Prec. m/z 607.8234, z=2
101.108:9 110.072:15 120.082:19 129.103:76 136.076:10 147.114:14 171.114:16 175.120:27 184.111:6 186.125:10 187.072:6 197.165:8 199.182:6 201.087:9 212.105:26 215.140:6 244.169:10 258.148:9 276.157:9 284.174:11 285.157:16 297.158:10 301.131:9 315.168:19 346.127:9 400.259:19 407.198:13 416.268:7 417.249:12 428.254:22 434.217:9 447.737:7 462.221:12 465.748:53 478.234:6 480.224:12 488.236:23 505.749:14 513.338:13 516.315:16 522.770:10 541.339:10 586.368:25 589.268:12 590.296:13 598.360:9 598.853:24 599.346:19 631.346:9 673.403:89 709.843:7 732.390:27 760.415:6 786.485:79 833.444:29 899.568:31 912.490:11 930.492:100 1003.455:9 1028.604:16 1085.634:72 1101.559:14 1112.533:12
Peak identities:
  171.114 b2
  175.120 y1
  285.157 b3
  417.249 y3
  465.748 y8^2+
  516.315 y4
  522.770 y9^2+
  631.346 y5
  732.390 y6
  833.444 y7
  912.490 y8-H2O
  930.492 y8
  1101.559 y10
Proposed sequence: LGNPTTDVLER
Certainty: confident
Not ruled out: none
Mods: none | Elemental formula: C51H87N15O19 | Theoretical neutral mass: 1213.6303 Da | Explained intensity: 28% | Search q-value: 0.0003 | Protein: O-acetylhomoserine aminocarboxypropyltransferase (C3Y92_16640, A0A4V0YR70) | Measured neutral mass: 1213.632 Da
Another precursor seems to contribute: KGEIISGIIQR (2+), giving b2 186.125, b3 315.168, b4 428.254, b5 541.339, y5 586.368, y6 673.403, y7 786.485, y8 899.568, y10 1085.634

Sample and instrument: Sample conditions: material: cells; genotype: wild type; treatment: electron donor: methanol; dose: 20 mM; medium: sulfate basal medium with cobalt and vitamin B12; time: mid-exponential phase. Peptides were generated by digestion with trypsin. MS instrument: Orbitrap Exploris 480 | fragmentation: HCD.